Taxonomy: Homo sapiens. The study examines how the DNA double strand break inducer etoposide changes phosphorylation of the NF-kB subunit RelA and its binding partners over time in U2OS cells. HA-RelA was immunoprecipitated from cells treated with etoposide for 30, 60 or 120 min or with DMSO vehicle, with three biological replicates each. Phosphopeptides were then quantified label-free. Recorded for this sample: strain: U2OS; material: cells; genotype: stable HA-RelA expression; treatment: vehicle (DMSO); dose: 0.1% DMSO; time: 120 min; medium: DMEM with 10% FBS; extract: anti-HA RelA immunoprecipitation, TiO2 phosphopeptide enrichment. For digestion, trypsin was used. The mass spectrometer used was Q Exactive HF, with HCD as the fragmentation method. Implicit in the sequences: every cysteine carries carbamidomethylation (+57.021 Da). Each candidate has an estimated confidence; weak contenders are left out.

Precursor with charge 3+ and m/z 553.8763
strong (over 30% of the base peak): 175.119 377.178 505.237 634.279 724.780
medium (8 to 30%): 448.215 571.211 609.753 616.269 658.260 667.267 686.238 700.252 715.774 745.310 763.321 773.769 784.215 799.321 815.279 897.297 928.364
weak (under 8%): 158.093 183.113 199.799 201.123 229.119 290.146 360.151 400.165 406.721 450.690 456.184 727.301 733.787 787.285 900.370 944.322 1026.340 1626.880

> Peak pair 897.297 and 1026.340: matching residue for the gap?
That is a gap of 129.043, so it matches glutamate (E) (residue mass 129.043).

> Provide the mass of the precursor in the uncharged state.
Multiplying (m/z − 1.00728) by 3 gives a neutral mass of 1658.607 Da.

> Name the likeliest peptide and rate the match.
IDDRDS(ph)DEEGASDR
Confidence: 99%

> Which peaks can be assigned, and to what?
| m/z | ion |
|---|---|
| 175.12 | y(1) |
| 290.15 | y(2) |
| 377.18 | y(3) |
| 448.22 | y(4) |
| 505.24 | y(5) |
| 634.28 | y(6) |
| 763.32 | y(7) |
| 773.77 | y(13)++ |
| 229.12 | b(2) |
| 897.30 | b(7) |
| 1026.34 | b(8) |
| 158.09 | y(1)-NH3 |
| 360.15 | y(3)-NH3 |
| 616.27 | y(6)-H2O |
| 745.31 | y(7)-H2O |
| 609.75 | y(11)-H3PO4++ |
| 667.27 | y(12)-H3PO4++ |
| 724.78 | y(13)-H3PO4++ |
| 799.32 | b(7)-H3PO4 |
| 400.17 | b(7)-H3PO4++ |
| 928.36 | b(8)-H3PO4 |
| 201.12 | a(2) |

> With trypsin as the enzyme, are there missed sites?
1 missed, following R4.

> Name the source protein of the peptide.
ATP-dependent RNA helicase DDX54 (DDX54, Q8TDD1), residues 777 to 790.

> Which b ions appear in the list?
b2, b7 and b8.

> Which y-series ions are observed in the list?
y1, y2, y3, y4, y5, y6, y7 and y13.